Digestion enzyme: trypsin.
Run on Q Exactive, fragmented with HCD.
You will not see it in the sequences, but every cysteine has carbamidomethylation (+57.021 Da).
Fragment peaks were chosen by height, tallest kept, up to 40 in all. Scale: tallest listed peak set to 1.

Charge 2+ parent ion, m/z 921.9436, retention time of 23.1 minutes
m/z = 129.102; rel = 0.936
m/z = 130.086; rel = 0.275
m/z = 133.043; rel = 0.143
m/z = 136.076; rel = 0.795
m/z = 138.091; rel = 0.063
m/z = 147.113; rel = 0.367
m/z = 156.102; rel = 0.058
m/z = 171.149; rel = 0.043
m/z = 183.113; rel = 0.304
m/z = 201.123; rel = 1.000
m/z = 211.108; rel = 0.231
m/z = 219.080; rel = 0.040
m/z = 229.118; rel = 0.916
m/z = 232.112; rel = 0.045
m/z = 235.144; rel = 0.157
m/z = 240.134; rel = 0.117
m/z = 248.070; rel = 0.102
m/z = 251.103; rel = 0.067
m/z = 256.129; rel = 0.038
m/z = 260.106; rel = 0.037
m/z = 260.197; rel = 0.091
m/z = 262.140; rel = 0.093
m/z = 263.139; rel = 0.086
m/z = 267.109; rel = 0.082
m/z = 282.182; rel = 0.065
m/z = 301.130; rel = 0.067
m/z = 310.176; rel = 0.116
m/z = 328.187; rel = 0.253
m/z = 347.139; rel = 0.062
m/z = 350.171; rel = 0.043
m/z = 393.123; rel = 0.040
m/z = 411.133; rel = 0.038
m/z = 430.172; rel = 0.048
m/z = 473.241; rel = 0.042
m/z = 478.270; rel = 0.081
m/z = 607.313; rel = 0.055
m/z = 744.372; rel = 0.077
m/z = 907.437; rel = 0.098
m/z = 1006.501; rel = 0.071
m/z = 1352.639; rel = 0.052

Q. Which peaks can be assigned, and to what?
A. 147.113 (y1 +K), 260.197 (y2 +I), 478.270 (y4 +SM), 607.313 (y5 +E), 744.372 (y6 +H), 907.437 (y7 +Y), 1006.501 (y8 +V), 1352.639 (y11 +SCV), 229.118 (b2 +EV), 328.187 (b3 +V), 129.102 (y1-H2O), 130.086 (y1-NH3), 211.108 (b2-H2O), 310.176 (b3-H2O), 473.241 (b4-H2O), 201.123 (a2), 219.080 (int(SM)), 232.112 (int(CV-CO)), 235.144 (int(VY-CO)), 248.070 (int(SC)), 251.103 (int(YS)), 260.106 (int(CV)), 263.139 (int(VY)), 267.109 (int(HE)), 301.130 (int(YH)), 347.139 (int(SCV)), 350.171 (int(VYS)), 393.123 (int(YSC-H2O)), 411.133 (int(YSC)), 430.172 (int(YHE)), 133.043 (immonium C(cam)), 136.076 (immonium Y)

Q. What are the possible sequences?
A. EVVYSCVVYHESMIK
Certainty: confident

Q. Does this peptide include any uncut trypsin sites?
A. None.

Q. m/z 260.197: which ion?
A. m/z 260.197 is identified as y2, representing the last 2 residues (IK), charge 1+.

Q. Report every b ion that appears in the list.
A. b2 and b3.